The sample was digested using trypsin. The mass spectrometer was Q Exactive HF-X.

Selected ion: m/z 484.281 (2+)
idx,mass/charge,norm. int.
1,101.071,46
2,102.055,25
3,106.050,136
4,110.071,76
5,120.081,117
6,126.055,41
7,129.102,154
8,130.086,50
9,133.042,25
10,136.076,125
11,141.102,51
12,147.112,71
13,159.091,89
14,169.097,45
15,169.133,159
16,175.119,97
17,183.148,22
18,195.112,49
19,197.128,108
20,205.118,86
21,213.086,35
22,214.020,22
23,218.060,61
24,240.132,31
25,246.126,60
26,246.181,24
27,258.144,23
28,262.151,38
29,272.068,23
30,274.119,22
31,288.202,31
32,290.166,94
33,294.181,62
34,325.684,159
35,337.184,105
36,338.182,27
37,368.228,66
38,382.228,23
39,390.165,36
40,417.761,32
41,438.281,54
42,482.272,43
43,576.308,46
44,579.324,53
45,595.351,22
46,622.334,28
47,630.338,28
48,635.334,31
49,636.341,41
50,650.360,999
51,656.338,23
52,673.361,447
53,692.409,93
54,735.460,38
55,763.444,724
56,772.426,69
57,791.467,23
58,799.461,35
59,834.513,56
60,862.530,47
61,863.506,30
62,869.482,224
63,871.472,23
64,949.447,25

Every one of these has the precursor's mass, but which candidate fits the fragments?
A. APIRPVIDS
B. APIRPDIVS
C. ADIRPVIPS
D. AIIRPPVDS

B: APIRPDIVS. Ion matches (b and y): 5 for A, 9 for B, 2 for C and 2 for D.

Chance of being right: 0.95
Ions assigned: y1 106.050, a2 141.102, b2 169.097, y2 205.118, internal PD 213.086, b6++ 325.684, b7++ 382.228, b4 438.281, internal IRPD 482.272, internal PIRPD 579.324, b6 650.360, internal PIRPDI 692.409, b7 763.444, y7 799.461